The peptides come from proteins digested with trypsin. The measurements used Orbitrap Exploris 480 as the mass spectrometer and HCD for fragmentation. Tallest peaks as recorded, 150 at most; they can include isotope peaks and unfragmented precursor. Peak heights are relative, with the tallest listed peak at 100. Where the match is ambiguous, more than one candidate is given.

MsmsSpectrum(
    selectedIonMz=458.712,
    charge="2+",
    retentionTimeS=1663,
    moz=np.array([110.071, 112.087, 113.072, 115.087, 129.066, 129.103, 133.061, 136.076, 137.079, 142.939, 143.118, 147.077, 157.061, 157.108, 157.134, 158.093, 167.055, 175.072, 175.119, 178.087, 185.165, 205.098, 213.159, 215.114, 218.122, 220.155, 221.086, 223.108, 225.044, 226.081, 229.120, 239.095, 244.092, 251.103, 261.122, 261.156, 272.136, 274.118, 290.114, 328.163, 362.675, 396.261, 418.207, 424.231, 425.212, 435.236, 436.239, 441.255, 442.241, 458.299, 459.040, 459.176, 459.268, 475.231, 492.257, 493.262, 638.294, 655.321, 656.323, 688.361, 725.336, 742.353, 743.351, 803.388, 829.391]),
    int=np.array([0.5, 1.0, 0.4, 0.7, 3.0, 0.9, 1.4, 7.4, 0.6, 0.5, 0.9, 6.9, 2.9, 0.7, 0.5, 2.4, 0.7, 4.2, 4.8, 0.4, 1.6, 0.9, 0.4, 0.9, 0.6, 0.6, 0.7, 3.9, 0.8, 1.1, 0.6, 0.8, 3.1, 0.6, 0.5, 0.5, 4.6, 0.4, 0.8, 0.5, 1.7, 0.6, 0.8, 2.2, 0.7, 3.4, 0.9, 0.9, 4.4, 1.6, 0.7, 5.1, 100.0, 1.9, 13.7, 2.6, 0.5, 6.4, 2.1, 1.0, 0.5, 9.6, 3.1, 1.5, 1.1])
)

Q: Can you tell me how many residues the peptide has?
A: Residue count: 8.

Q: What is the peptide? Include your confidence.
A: SSSYGPYR
P(correct): 0.99

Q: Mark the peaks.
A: y1 (175.119) | y3 (435.236) | y4 (492.257) | y5 (655.321) | y5++ (328.163) | y6 (742.353) | y7 (829.391) | b2 (175.072) | y1-H2O (157.108) | y1-NH3 (158.093) | y3-NH3 (418.207) | y4-NH3 (475.231) | y5-NH3 (638.294) | y6-H2O++ (362.675) | b2-H2O (157.061) | b3-H2O (244.092) | a2 (147.077) | int(SY-CO) (223.108) | int(SY) (251.103) | int(PY) (261.122) | imm(R-NH3) (112.087) | imm(Y) (136.076) | imm(Y) isotope (137.079) | y3 isotope (436.239) | y4 isotope (493.262) | y5 isotope (656.323) | y6 isotope (743.351)